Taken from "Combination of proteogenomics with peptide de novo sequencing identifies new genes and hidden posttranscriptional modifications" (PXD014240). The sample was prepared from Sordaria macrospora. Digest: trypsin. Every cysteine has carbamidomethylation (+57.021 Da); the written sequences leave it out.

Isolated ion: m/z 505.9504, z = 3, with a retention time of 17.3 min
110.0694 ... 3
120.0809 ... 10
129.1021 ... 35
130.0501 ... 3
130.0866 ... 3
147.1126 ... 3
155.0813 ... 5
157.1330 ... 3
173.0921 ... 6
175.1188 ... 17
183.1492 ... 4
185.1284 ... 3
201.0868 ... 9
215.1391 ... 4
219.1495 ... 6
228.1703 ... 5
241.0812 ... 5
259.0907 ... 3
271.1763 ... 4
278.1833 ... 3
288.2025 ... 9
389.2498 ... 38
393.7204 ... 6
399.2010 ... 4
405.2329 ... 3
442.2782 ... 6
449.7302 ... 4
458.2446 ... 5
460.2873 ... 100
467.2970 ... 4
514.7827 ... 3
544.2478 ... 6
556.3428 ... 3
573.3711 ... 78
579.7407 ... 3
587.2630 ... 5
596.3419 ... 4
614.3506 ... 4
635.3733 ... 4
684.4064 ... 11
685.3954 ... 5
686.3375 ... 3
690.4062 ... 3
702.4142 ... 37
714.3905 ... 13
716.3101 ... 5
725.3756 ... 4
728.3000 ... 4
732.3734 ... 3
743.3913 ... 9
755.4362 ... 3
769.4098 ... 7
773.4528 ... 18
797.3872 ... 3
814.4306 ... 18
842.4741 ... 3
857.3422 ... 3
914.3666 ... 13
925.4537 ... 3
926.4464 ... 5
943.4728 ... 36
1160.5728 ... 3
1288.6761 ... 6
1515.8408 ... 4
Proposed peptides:
* KVKEEEAELATIR, probability 99%
Monoisotopic mass: 1514.8304 Da | Precursor error: -0.7 ppm | Intensity explained: 74% | Bonds covered: 10 of 12 | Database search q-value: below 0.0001 | Protein: Structural maintenance of chromosomes protein 4 (SMACR_05932, A0A8S8ZGP3) | Position in protein: 672-684 | Precursor neutral mass: 1514.829 Da | Residues the ladder does not order: K1-V2
Fragment matches:
ion	m/z
int AT-H2O	155.0813
int LA-CO	157.1330
int AT	173.0921
y1	175.1188
int LA	185.1284
int EA	201.0868
int TI	215.1391
b2	228.1703
int EE-H2O	241.0812
int EE	259.0907
y2-NH3	271.1763
y5-H2O(2+)	278.1833
y2	288.2025
y3	389.2498
b7-NH3(2+)	399.2010
y4-H2O	442.2782
y4	460.2873
b4-H2O	467.2970
y5-NH3	556.3428
y5	573.3711
b5-H2O	596.3419
b5	614.3506
y6-H2O	684.4064
y6	702.4142
b6-H2O	725.3756
b6	743.3913
y7-H2O	755.4362
y7	773.4528
b7	814.4306
b8-H2O	925.4537
b8-NH3	926.4464
b8	943.4728
y10	1160.5728
y11	1288.6761
p	1515.8408